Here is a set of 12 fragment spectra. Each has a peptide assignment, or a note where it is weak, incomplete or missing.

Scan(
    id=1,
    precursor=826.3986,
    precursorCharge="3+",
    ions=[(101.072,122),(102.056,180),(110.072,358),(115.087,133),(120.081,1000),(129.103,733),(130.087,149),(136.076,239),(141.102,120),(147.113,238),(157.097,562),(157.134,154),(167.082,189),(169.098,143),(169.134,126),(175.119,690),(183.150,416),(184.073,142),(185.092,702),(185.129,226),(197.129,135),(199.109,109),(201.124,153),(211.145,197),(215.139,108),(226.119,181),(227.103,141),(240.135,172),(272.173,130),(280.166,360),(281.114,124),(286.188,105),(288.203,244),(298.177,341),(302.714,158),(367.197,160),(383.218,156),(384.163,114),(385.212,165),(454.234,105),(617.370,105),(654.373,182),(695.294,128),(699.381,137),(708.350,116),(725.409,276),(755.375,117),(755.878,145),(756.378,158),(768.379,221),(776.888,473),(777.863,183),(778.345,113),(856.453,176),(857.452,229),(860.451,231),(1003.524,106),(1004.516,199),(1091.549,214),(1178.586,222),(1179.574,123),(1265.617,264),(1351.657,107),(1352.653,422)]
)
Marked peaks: 101.072 [immonium Q], 102.056 [immonium E], 110.072 [immonium H], 157.134 [a2+], 175.119 [y1+], 185.129 [b2+], 288.203 [y2+], 617.370 [y5+], 860.451 [y7+]
Peptide: LAVS[+79.9663]PLSSHGGDSAQKNEISELR picked at isotope +2
Confidence in the match: 0.25
Other candidates: LAVS[+79.9663]PLSSHGGDSAQ[+0.9840]KNEISELR picked at isotope +1 0.05
A deamidated peptide is hard to tell from a heavier isotope of the unmodified one.

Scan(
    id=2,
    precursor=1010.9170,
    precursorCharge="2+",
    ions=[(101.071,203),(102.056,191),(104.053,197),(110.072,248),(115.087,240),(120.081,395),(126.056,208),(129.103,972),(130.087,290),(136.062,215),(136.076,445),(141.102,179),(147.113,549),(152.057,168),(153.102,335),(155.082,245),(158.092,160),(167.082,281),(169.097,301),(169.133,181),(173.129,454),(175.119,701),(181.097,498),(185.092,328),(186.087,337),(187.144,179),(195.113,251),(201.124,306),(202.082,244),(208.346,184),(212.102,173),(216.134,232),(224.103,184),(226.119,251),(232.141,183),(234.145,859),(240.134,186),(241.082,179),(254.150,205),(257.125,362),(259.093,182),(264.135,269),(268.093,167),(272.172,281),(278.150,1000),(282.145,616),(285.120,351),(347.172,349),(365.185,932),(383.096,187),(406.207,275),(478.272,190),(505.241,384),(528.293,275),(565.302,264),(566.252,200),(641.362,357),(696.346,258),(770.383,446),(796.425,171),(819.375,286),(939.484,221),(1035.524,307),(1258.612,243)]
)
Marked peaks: 102.056 [immonium E], 104.053 [immonium M], 129.103 [y1-H2O+], 130.087 [y1-NH3+], 147.113 [y1+], 202.082 [b2+], 216.134 [y2-H2O+], 234.145 [y2+], 264.135 [internal PPS-H2O], 282.145 [internal PPS], 285.120 [b3-H3PO4+], 347.172 [y3-H2O+], 365.185 [y3+], 383.096 [b3+], 478.272 [y4+], 565.302 [y5+], 566.252 [b6-H3PO4+], 696.346 [y6+], 770.383 [y15-H3PO4++], 819.375 [y15++], 1035.524 [y9+], 1258.612 [y12-H3PO4+]
Peptide: SNT[+79.9663]PPSPGS[+79.9663]PLEMSIMSK picked at isotope +1
Confidence in the match: 0.80
Other candidates: S[+79.9663]NTPPSPGS[+79.9663]PLEMSIMSK picked at isotope +1 0.10; SNT[+79.9663]PPS[+79.9663]PGSPLEMSIMSK picked at isotope +1 0.05
Too few site-determining ions to place the modification firmly.

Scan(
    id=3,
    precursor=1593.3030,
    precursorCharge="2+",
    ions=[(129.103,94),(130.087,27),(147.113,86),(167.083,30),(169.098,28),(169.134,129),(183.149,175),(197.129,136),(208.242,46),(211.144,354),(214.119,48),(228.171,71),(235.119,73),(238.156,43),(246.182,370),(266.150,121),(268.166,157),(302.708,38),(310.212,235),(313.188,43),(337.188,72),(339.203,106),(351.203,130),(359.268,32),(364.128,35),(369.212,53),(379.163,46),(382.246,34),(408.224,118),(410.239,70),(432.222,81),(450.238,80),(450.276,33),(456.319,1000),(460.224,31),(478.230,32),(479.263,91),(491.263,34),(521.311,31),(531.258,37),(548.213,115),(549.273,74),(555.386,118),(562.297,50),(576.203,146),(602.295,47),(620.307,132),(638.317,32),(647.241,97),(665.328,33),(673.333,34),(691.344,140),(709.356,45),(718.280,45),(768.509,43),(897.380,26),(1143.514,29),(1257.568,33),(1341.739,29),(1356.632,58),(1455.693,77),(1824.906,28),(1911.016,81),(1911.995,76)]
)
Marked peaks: 129.103 [y1-H2O+], 130.087 [y1-NH3+], 147.113 [y1+], 214.119 [internal AAA], 228.171 [y2-H2O+], 246.182 [y2+], 268.166 [internal PVA], 310.212 [internal VPI], 313.188 [internal VNV], 339.203 [internal PVAA], 359.268 [y3+], 364.128 [internal S[+79.9663]PV], 369.212 [internal PVAT], 410.239 [internal NVVP], 456.319 [y4+], 555.386 [y5+], 576.203 [b5-H2O+], 638.317 [b7-H3PO4+], 647.241 [b6-H2O+], 709.356 [b8-H3PO4+], 718.280 [b7-H2O+], 768.509 [y7+], 1257.568 [b24-NH3++], 1341.739 [y12+], 1356.632 [b26-NH3++], 1911.016 [y17+]
Peptide: ETS[+79.9663]PVAAAPVATVPHTFSPDDFVNVVPIVK picked at isotope +1
Confidence in the match: 0.75
Other candidates: ET[+79.9663]SPVAAAPVATVPHTFSPDDFVNVVPIVK picked at isotope +1 0.15
Too few site-determining ions to place the modification firmly.

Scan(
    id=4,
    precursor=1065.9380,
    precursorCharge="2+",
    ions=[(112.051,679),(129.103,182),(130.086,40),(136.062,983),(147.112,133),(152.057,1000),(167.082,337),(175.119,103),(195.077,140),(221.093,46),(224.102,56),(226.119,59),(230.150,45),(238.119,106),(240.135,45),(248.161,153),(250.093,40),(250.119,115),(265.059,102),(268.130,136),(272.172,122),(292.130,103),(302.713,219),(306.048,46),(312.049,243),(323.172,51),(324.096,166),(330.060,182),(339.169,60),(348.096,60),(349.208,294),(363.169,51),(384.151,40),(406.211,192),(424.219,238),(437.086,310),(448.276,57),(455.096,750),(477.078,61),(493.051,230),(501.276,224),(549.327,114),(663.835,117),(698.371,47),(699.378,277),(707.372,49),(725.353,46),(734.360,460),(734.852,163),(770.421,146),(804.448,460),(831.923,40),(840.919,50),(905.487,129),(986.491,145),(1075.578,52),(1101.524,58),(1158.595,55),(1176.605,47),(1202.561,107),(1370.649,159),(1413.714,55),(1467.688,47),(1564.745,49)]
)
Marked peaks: 129.103 [a2+], 130.086 [y1-NH3+], 147.112 [y1+], 226.119 [b3-H3PO4+], 230.150 [y2-H2O+], 248.161 [y2+], 323.172 [b4-H3PO4+], 324.096 [b3+], 349.208 [y3+], 424.219 [b5-H3PO4+], 448.276 [y4+], 549.327 [y5+], 804.448 [y8+], 905.487 [y9+], 1176.605 [y12-H3PO4+]
Peptide: GVS[+79.9663]PTPS[+79.9663]ATS[+79.9663]TTPSATVTTK
Confidence in the match: 0.50
Other candidates: GVS[+79.9663]PTPS[+79.9663]AT[+79.9663]STTPSATVTTK 0.20; GVS[+79.9663]PT[+79.9663]PSATS[+79.9663]TTPSATVTTK 0.20; GVS[+79.9663]PT[+79.9663]PSAT[+79.9663]STTPSATVTTK 0.10
Too few site-determining ions to place the modification firmly.

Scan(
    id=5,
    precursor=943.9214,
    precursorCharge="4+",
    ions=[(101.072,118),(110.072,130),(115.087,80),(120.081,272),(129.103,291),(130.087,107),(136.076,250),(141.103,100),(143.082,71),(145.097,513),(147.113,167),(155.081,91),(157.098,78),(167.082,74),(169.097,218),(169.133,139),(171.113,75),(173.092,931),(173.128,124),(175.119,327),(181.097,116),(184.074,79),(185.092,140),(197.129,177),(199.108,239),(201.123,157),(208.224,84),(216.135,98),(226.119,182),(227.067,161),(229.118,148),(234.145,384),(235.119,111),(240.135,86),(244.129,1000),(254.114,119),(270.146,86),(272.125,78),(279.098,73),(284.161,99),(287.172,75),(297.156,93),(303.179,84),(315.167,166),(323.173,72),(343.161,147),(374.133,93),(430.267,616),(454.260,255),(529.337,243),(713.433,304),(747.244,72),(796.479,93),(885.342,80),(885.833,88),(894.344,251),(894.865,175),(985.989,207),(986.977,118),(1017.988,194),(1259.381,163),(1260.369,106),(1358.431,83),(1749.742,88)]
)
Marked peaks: 101.072 [immonium Q], 110.072 [immonium H], 136.076 [immonium Y], 145.097 [a2+], 155.081 [b2-H2O+], 173.092 [b2+], 175.119 [y1+], 216.135 [a3+], 226.119 [b3-H2O+], 240.135 [internal AAP], 244.129 [b3+], 254.114 [internal PSS-H2O], 272.125 [internal PSS], 287.172 [a4+], 297.156 [b4-H2O+], 315.167 [b4+], 343.161 [internal APSS], 985.989 [y18-CH4SO++], 1017.988 [y18++]
Peptide: TAAAPSSYYSAQGYHT[+79.9663]PPRGQPSSSLYNVM[+15.9949]SNER picked at isotope +2
Confidence in the match: 0.10
Other candidates: TAAAPSS[+79.9663]YYSAQGYHTPPRGQPSSSLYNVM[+15.9949]SNER picked at isotope +2 0.10; TAAAPSSYYSAQGY[+79.9663]HTPPRGQPSSSLYNVM[+15.9949]SNER picked at isotope +2 0.10; TAAAPSSY[+79.9663]YSAQGYHTPPRGQPSSSLYNVM[+15.9949]SNER picked at isotope +2 0.10
Too few site-determining ions to place the modification firmly.

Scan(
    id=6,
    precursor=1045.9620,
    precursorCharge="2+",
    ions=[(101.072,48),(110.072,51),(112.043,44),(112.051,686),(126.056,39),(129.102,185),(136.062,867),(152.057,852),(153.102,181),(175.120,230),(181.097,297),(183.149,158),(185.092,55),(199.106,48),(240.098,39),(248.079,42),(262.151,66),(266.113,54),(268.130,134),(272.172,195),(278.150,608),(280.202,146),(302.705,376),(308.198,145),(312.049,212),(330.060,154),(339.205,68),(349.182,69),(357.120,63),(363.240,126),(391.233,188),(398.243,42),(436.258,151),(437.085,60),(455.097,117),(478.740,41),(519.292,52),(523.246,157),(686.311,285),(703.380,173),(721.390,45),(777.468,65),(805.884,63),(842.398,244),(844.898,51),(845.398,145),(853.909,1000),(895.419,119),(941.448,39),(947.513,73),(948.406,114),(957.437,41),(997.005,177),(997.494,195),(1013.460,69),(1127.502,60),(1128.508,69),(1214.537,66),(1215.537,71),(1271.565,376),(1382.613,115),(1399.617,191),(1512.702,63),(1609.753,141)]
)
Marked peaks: 101.072 [immonium Q], 175.120 [y1+], 185.092 [b2-H2O+], 262.151 [y2+], 308.198 [internal PPI], 339.205 [internal PIQ], 349.182 [y3+], 436.258 [internal PPIQ], 523.246 [y5+], 686.311 [y6+], 721.390 [b7-H3PO4+], 842.398 [y8+], 844.898 [y18-H2O++], 845.398 [y18-NH3++], 853.909 [y18++], 895.419 [y19-H3PO4++], 1013.460 [y10+], 1127.502 [y12+], 1128.508 [y12+ 13C], 1214.537 [y13+], 1215.537 [y13+ 13C], 1271.565 [y14+], 1399.617 [y15+], 1512.702 [y16+], 1609.753 [y17+]
Peptide: TTT[+79.9663]PPIQGSGGGNGVYSSSSR picked at isotope +1
Confidence in the match: 0.60
Other candidates: T[+79.9663]TTPPIQGSGGGNGVYSSSSR picked at isotope +1 0.25; TT[+79.9663]TPPIQGSGGGNGVYSSSSR picked at isotope +1 0.10
Too few site-determining ions to place the modification firmly.

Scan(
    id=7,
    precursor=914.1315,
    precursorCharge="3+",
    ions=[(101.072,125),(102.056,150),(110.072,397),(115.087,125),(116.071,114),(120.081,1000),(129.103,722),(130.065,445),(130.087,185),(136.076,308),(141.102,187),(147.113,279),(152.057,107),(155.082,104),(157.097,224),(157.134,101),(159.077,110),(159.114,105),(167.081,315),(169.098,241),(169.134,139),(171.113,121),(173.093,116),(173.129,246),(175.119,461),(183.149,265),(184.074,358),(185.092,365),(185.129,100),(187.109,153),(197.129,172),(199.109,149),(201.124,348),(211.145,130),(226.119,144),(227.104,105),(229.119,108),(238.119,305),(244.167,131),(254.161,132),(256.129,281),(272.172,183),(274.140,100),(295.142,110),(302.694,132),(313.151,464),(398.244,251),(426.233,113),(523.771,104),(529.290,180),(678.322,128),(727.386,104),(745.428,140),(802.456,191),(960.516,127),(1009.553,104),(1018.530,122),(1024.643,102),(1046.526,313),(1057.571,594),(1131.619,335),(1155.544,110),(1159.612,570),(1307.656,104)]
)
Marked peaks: 120.081 [immonium F], 129.103 [y1-H2O+], 130.087 [y1-NH3+], 147.113 [y1+], 226.119 [internal AGP], 238.119 [internal PSA-H2O], 256.129 [internal PSA], 313.151 [internal PSAG], 426.233 [internal PSAGL], 523.771 [b10++], 529.290 [y11-H3PO4++], 678.322 [b6+], 745.428 [y7-H3PO4+], 960.516 [y10-H3PO4+], 1018.530 [a10+], 1046.526 [b10+], 1057.571 [y11-H3PO4+], 1131.619 [a11+], 1155.544 [y11+], 1159.612 [b11+]
Peptide: TSAFRDPLSALPSAGLPSAGPFS[+79.9663]ATLK picked at isotope +1
Confidence in the match: 0.75
Other candidates: TSAFRDPLSALPSAGLPSAGPFSAT[+79.9663]LK picked at isotope +1 0.10
Too few site-determining ions to place the modification firmly.

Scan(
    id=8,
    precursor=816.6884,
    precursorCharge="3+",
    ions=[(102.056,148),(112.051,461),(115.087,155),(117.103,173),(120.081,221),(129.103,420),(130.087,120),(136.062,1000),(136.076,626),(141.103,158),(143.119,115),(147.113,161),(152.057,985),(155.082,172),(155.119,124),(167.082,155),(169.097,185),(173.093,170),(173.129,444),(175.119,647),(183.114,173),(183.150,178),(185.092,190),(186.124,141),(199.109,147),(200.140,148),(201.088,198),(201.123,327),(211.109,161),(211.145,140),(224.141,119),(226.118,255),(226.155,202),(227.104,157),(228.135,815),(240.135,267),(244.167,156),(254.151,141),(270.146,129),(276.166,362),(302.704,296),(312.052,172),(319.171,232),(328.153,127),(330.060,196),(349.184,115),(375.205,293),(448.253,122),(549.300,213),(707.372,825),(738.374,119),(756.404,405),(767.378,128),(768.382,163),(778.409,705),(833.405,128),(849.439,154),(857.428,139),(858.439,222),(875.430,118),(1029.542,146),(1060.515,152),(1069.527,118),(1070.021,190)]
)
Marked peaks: 102.056 [immonium E], 136.076 [immonium Y], 173.129 [a2+], 175.119 [y1+], 183.114 [b2-H2O+], 201.123 [b2+], 240.135 [b3-H2O+], 349.184 [y3+], 448.253 [y4+], 549.300 [y5+], 707.372 [y7+], 778.409 [y8+]
Peptide: ISGYDGSRAES[+79.9663]VS[+79.9663]SIAGTTVSSR picked at isotope +1
Confidence in the match: 0.20
Other candidates: ISGYDGSRAES[+79.9663]VSS[+79.9663]IAGTTVSSR picked at isotope +1 0.15; ISGYDGS[+79.9663]RAESVS[+79.9663]SIAGTTVSSR picked at isotope +1 0.10; IS[+79.9663]GYDGSRAESVS[+79.9663]SIAGTTVSSR picked at isotope +1 0.10
Too few site-determining ions to place the modification firmly.

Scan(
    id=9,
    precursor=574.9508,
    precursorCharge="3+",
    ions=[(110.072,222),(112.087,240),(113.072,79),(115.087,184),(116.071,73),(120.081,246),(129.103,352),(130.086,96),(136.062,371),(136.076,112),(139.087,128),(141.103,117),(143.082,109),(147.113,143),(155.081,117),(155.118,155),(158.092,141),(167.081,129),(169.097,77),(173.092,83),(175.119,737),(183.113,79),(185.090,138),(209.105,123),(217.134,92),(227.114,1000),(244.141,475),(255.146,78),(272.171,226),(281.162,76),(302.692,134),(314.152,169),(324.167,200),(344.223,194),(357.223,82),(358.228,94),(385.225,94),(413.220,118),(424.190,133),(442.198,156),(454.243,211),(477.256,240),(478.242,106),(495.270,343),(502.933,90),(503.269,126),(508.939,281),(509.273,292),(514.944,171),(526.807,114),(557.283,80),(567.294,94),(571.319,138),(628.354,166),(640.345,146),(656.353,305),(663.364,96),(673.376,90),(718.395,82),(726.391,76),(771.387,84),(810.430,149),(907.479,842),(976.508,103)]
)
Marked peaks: 112.087 [immonium R-NH3], 155.081 [b2-H2O+], 158.092 [y1-NH3+], 173.092 [b2+], 175.119 [y1+], 385.225 [y9++], 656.353 [y14++], 726.391 [y16-H3PO4++]
Peptide: ATAS[+79.9663]GSERIPAAAAAAAR picked at isotope +1
Confidence in the match: 0.30

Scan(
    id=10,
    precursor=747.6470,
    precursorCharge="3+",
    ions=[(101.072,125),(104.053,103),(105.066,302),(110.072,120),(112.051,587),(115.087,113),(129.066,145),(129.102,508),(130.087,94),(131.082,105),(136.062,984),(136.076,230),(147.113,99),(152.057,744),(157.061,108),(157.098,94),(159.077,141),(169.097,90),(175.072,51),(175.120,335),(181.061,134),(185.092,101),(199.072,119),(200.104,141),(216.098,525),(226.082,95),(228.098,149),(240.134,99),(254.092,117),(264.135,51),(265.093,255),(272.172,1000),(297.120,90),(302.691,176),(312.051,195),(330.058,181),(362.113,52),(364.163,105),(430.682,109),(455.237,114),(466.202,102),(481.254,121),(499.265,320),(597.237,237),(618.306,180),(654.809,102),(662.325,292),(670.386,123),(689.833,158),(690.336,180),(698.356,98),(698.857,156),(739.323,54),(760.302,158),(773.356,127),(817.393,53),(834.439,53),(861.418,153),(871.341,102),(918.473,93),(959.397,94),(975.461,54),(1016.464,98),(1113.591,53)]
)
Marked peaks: 101.072 [immonium Q], 104.053 [immonium M], 136.076 [immonium Y], 175.120 [y1+], 199.072 [b2-NH3+], 216.098 [b2+], 272.172 [y2+], 499.265 [y5-H3PO4+], 597.237 [y5+], 662.325 [y6-H3PO4+], 760.302 [y6+], 861.418 [y8-H3PO4+], 871.341 [y7-NH3+], 959.397 [y8+]
Peptide: SQSSNGMVSASSSAAQYGTS[+79.9663]PR picked at isotope +1
Confidence in the match: 0.85
PTMs: phosphorylation on S20

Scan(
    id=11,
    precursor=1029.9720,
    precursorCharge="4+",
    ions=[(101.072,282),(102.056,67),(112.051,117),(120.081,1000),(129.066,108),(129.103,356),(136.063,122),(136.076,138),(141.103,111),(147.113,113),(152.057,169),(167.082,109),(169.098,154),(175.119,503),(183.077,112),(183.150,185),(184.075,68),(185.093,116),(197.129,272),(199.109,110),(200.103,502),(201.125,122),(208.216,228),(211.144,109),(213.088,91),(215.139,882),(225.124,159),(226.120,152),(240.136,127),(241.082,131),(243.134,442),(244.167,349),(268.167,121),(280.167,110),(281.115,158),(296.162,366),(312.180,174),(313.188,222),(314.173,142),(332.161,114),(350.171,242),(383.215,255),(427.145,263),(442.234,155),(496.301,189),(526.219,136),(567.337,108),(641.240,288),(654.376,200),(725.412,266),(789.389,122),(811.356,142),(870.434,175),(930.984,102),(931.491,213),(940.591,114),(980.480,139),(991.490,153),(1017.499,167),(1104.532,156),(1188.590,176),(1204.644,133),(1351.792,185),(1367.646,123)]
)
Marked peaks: 101.072 [immonium Q], 102.056 [a1+], 120.081 [immonium F], 167.082 [internal PS-H2O], 175.119 [y1+], 183.150 [internal PI-CO], 185.093 [internal PS], 199.109 [internal PT], 200.103 [internal AQ], 201.125 [internal IS], 211.144 [internal PI], 215.139 [a2+], 225.124 [b2-H2O+], 226.120 [internal QP], 240.136 [y4-NH3++], 243.134 [b2+], 296.162 [b3-H2O+], 312.180 [y2+], 313.188 [internal IAQ], 314.173 [b3+], 383.215 [y3+], 442.234 [b4+], 496.301 [y4+], 567.337 [y5+], 654.376 [y6+], 725.412 [y7+], 789.389 [y15++], 1367.646 [y13+]
Peptide: EIAQPTGDKTAAQFSVS[+79.9663]PSTFQS[+79.9663]PISSSSFM[+15.9949]ASALAHR picked at isotope +1
Confidence in the match: 0.10
Other candidates: EIAQPTGDKT[+79.9663]AAQFSVS[+79.9663]PSTFQSPISSSSFM[+15.9949]ASALAHR picked at isotope +1 0.10; EIAQPT[+79.9663]GDKTAAQFSVS[+79.9663]PSTFQSPISSSSFM[+15.9949]ASALAHR picked at isotope +1 0.10; EIAQPTGDKT[+79.9663]AAQFSVSPSTFQS[+79.9663]PISSSSFM[+15.9949]ASALAHR picked at isotope +1 0.10
Too few site-determining ions to place the modification firmly.

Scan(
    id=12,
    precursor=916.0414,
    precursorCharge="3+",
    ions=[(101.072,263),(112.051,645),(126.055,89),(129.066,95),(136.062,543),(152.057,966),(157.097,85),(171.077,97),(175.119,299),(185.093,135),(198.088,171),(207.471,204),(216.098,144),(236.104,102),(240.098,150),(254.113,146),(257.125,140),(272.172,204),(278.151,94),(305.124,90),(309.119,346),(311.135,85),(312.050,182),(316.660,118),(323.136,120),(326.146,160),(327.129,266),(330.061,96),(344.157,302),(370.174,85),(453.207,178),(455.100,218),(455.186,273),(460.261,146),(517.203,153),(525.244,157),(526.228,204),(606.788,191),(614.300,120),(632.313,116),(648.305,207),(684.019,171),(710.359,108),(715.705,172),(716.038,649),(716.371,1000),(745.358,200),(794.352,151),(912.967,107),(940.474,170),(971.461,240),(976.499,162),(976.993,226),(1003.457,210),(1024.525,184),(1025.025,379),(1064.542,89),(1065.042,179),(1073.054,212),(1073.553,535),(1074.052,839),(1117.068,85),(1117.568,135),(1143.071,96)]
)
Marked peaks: 101.072 [a1+], 175.119 [y1+], 198.088 [b2-H2O+], 216.098 [b2+], 316.660 [y5++], 326.146 [b3-H2O+], 327.129 [b3-NH3+], 344.157 [b3+], 370.174 [internal PGSGA], 455.186 [b4-NH3+], 460.261 [y3+], 525.244 [b5-H2O+], 526.228 [b5-NH3+], 606.788 [y11-H3PO4++], 614.300 [y5-H2O+], 632.313 [y5+], 794.352 [y14-H3PO4++]
Peptide: QSQQAPGSGAM[+15.9949]PPT[+79.9663]PIGS[+79.9663]EDGDRER picked at isotope +2
Confidence in the match: 0.85
PTMs: oxidation on M11, phosphorylation on T14 and phosphorylation on S18

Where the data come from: Sample origin: Neurospora crassa. The peptides come from proteins digested with trypsin. The spectra were recorded on Q Exactive.